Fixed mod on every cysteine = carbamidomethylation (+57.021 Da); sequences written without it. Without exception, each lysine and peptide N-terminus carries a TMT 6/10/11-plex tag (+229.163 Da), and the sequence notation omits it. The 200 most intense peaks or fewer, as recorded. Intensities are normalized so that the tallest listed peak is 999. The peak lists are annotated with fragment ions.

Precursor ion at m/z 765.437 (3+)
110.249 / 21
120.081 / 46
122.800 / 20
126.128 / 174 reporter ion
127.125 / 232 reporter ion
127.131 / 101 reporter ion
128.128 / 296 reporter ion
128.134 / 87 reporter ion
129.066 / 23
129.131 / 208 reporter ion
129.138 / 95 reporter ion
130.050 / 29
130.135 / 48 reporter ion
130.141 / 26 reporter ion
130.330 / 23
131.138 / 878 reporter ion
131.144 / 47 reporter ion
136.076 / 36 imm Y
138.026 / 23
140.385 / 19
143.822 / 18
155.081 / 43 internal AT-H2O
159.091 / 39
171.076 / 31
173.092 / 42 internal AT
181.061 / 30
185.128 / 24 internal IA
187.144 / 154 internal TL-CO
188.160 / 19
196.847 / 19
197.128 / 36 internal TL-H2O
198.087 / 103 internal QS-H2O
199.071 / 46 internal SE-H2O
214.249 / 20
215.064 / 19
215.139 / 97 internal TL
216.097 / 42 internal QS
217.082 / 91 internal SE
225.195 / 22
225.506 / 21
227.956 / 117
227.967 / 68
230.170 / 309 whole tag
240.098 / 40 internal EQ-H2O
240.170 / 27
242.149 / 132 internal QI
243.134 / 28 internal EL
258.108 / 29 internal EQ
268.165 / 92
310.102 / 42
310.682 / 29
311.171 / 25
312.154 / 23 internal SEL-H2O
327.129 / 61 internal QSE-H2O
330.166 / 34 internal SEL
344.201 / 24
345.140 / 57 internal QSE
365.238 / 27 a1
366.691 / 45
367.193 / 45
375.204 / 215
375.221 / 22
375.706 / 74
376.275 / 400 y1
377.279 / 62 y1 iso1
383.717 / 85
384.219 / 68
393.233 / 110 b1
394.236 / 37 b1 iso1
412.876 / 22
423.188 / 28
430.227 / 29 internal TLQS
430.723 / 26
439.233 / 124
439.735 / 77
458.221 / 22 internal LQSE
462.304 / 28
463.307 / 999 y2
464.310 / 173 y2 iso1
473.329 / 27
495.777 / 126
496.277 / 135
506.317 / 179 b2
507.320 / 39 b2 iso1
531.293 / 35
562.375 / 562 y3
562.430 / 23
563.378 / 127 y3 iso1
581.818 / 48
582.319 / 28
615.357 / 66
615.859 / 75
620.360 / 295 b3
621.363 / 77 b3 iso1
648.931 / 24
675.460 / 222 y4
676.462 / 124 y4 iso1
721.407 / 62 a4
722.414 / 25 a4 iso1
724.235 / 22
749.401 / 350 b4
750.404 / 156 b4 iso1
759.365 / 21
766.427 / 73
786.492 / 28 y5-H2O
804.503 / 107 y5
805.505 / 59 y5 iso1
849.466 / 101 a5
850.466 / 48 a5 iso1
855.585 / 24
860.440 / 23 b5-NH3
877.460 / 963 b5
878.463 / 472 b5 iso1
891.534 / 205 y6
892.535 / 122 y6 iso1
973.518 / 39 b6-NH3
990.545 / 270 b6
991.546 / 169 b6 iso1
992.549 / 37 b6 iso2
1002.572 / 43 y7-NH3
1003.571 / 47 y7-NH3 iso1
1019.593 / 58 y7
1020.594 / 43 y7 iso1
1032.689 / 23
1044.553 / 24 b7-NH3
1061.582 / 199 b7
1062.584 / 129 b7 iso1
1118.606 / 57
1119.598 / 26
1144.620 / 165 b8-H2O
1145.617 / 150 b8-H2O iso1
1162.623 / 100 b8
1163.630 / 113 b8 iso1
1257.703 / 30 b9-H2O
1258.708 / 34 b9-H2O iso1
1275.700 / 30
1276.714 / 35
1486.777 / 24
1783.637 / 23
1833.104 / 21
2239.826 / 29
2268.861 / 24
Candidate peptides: {"YLNEQIATLQSELVSK": "very strong, 99%"}
Elemental formula: C97[13C]8H174N22[15N]2O32
Matched intensity: 81%
Bond coverage: 15 of 15
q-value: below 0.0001
Protein match: Restin homolog (CLIP-190, Q9VJE5)
Organism: Drosophila melanogaster
Observed mass: 2293.289 Da

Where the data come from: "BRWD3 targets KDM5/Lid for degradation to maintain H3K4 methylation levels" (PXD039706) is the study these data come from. The material is from Drosophila melanogaster. Conditions of this sample: material: embryos; time: 18-24 h after egg laying; extract: anti-HA immunoprecipitation; mixed conditions: BRWD3-HA IP and Oregon-R control IP, 3 replicates each. The protein sample was treated with trypsin for digestion. Acquisition details: instrument Orbitrap Fusion, fragmentation HCD.